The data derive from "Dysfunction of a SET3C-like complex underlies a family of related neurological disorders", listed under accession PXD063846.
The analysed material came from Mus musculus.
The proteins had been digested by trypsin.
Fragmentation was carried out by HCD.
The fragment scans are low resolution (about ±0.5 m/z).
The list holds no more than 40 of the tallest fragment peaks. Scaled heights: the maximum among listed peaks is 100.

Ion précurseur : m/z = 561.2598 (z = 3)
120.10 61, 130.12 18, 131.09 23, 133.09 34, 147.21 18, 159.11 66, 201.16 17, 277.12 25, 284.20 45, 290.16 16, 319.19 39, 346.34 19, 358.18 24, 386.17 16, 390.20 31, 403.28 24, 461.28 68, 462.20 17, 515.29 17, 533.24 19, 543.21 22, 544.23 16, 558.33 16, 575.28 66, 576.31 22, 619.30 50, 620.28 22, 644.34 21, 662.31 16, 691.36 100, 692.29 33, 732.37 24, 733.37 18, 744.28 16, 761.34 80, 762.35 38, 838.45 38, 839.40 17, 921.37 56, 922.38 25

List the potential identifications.
GTGGIFEVC[+57.0215]WNAAGDK [confident]

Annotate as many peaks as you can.
147.21 is y1 +K, 319.19 is y3 +GD, 390.20 is y4 +A, 575.28 is y6 +NA, 386.17 is b5, 533.24 is b6 +F, 662.31 is b7 +E, 130.12 is y1-NH3, 558.33 is y6-NH3, 744.28 is y7-NH3, 515.29 is b6-H2O, 644.34 is b7-H2O, 131.09 is a2, 358.18 is a5, 761.34 is y7 or b8, 921.37 is y8 or b9, 120.10 is Imm-F, 576.31 is y6 iso1